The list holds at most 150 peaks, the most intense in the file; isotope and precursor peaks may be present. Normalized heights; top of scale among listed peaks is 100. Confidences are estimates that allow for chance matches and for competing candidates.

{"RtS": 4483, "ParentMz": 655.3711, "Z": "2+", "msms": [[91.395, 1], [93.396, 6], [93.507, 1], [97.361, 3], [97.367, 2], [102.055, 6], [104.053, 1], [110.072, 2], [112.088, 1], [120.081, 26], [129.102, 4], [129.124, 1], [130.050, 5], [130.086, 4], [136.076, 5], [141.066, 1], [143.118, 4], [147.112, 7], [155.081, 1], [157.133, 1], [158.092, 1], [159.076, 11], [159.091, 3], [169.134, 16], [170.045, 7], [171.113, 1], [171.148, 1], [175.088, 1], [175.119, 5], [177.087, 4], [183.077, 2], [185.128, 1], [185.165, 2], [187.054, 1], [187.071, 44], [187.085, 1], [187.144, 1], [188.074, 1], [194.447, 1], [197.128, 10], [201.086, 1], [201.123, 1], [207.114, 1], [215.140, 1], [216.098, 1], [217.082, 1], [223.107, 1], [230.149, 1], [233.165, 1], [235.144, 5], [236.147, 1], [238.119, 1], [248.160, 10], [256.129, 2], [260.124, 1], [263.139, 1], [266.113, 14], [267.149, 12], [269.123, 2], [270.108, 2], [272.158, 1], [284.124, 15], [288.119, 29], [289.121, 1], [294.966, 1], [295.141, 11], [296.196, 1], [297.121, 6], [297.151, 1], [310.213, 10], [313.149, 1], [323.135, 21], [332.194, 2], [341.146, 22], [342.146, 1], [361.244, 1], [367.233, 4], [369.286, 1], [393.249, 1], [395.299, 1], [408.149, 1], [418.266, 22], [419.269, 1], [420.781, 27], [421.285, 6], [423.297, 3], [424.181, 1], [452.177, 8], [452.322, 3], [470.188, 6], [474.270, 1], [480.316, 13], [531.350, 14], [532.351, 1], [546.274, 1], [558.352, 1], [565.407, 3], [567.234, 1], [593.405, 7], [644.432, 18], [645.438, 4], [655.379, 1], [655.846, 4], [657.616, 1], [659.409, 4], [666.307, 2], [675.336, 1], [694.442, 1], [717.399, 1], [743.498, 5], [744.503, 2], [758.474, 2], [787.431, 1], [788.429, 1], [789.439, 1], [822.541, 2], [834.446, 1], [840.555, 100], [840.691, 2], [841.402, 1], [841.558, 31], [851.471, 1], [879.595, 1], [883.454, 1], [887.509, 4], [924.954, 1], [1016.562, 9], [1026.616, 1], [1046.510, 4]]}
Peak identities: 147.112: y1 +K, 248.160: y2 +T, 361.244: y3 +I, 418.266: y4 +G, 531.350: y5 +L, 644.432: y6 +L, 743.498: y7 +V, 840.555: y8 +P, 420.781: y8^2, 1026.616: y10 +GE, 183.077: b2 +[Gln->pyro-Glu]-QA, 284.124: b3 +T, 341.146: b4 +G, 470.188: b5 +E, 567.234: b6 +P, 666.307: b7 +V, 129.102: y1-H2O, 130.086: y1-NH3, 230.149: y2-H2O, 822.541: y8-H2O, 266.113: b3-H2O, 323.135: b4-H2O, 452.177: b5-H2O, 155.081: a2, 256.129: a3, 313.149: a4, 141.066: int(TG-H2O), 143.118: int(LG-CO), 159.076: int(TG), 169.134: int(PV-CO), 171.113: int(LG), 187.071: int(GE), 187.144: int(IT-CO), 197.128: int(PV), 215.140: int(IT), 270.108: int(TGE-H2O), 272.158: int(GIT), 288.119: int(TGE), 310.213: int(PVL), 423.297: int(PVLL), 480.316: int(PVLLG), 593.405: int(PVLLGI), 102.055: imm E, 188.074: int(GE)+i, 289.121: int(TGE)+i, 342.146: b4+i, 419.269: y4+i, 421.285: y8^2+i, 532.351: y5+i, 645.438: y6+i, 744.503: y7+i, 841.558: y8+i
Candidate: [Gln->pyro-Glu]-QATGEPVLLGITK
P(correct): 0.99
Other contenders: -
Formula: C59H100N14O19
Explained intensity: 73%
Bonds covered: 11 of 12
Source protein: DNA-directed RNA polymerase subunit beta' (rpoC, A1B017)
Position in protein: 1294-1306
Measured neutral mass: 1308.728 Da
Another precursor seems to contribute: FFEEVTLLGQK, 2+, precursor 655.85. Ions: 295.141: b2, 332.194: y3, 659.409: y6, 758.474: y7, 1016.562: y9

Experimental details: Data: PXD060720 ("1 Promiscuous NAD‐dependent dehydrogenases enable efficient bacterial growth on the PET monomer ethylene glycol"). organism=Paracoccus denitrificans SD1. Experimental condition: material: cells. Digestion enzyme: trypsin. How were the spectra acquired? On Orbitrap Exploris 480, using HCD.